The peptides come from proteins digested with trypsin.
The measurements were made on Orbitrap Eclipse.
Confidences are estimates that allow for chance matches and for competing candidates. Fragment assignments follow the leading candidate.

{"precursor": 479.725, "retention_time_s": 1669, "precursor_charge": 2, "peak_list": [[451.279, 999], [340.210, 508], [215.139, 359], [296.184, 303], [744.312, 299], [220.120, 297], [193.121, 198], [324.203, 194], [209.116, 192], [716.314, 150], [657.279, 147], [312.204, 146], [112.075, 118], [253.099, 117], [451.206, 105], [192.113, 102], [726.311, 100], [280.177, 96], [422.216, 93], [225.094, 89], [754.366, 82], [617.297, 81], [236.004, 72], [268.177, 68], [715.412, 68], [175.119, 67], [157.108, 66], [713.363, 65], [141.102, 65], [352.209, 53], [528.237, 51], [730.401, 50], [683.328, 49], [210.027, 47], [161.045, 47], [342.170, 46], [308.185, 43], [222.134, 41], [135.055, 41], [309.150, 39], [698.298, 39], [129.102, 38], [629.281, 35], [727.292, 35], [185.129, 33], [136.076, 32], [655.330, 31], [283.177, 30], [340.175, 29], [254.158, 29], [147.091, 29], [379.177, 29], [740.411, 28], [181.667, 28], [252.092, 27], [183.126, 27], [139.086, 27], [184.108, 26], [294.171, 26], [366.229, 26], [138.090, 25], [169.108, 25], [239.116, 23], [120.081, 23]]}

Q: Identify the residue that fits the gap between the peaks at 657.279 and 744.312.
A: Here the gap is 87.033, a match for serine (S) with its residue mass of 87.032.

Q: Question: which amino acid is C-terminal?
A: Valine (V)

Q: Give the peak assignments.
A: 215.139 -> y2, 254.158 -> b2, 528.237 -> b4, 657.279 -> b5, 744.312 -> b6, 727.292 -> b6-NH3, 629.281 -> a5, 716.314 -> a6

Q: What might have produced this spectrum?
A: RPC[Carbamidomethyl]NESPV
P(correct): 0.98